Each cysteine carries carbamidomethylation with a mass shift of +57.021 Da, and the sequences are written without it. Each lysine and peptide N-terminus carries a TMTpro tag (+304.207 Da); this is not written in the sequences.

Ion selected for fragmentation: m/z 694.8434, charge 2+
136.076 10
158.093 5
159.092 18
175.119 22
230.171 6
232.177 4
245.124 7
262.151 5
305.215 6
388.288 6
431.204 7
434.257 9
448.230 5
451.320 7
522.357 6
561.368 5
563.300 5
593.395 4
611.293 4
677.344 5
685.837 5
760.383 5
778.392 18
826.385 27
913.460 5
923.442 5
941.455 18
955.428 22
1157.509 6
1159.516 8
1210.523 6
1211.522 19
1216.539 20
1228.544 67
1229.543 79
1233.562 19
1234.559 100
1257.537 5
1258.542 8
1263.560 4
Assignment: EEGGTYWSR (0.99)
PTMs: only the fixed ones
Formula: C55[13C]7H90N14[15N]2O20
Precursor mass error: +2.1 ppm
Intensity explained: 36%
Bonds covered: 7 of 8
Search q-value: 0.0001
Protein: Titin (Ttn, A2ASS6)
Position in protein: 17428-17436
Taxon: Mus musculus
Measured neutral mass: 1387.672 Da
Order not fixed by the main ion series: none
Matched peaks: 136.076 is imm Y, 158.093 is y1-NH3, 159.092 is imm W, 175.119 is y1, 245.124 is y2-NH3, 262.151 is y2, 305.215 is tag ion, 431.204 is y3-NH3, 434.257 is b1, 448.230 is y3, 563.300 is b2, 611.293 is y4, 677.344 is b4, 685.837 is precursor-H2O^2, 760.383 is b5-H2O, 778.392 is b5, 826.385 is y7, 913.460 is a6, 923.442 is b6-H2O, 941.455 is b6, 955.428 is y8

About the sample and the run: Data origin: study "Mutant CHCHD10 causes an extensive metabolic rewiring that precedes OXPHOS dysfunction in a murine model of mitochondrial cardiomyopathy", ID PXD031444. Origin (species): Mus musculus. Sample conditions: material: heart. Proteins were digested with trypsin. Recorded with HCD fragmentation (instrument: Orbitrap Fusion Lumos).